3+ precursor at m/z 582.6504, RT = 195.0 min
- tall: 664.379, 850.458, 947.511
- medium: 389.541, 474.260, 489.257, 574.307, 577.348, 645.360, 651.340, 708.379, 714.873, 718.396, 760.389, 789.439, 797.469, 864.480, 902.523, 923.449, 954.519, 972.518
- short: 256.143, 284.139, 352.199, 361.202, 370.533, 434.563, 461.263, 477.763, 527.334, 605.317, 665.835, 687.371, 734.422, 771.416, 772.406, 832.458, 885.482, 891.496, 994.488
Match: IVSLPELAYDATGATPK
Conf.: 0.90
Modifications: none
Chemical formula: C79H128N18O26
Monoisotopic mass: 1744.9247 Da
Explained intensity: 10%
Organism: Toxoplasma gondii
Observed mass: 1744.929 Da
Residues the ladder does not order: I1-L7, A11-K17
What each peak is: y_7 = 645.360, y_14-H2O(2+) = 714.873, y_8 = 760.389, y_9 = 923.449, y_10 = 994.488

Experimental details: The study covers Homo sapiens and Toxoplasma gondii RH. Sample conditions: strain: RH AP2XII-1 mAID / AP2XI-2 mAID; material: infected human foreskin fibroblast cells; genotype: AP2XII-1 and AP2XI-2 conditional double knockdown (auxin-inducible degron); treatment: indole-3-acetic acid (AP2 depletion); time: 48 h; medium: DMEM with 10% fetal bovine serum. The digest was prepared with trypsin. For these measurements the instrument was Q Exactive HF.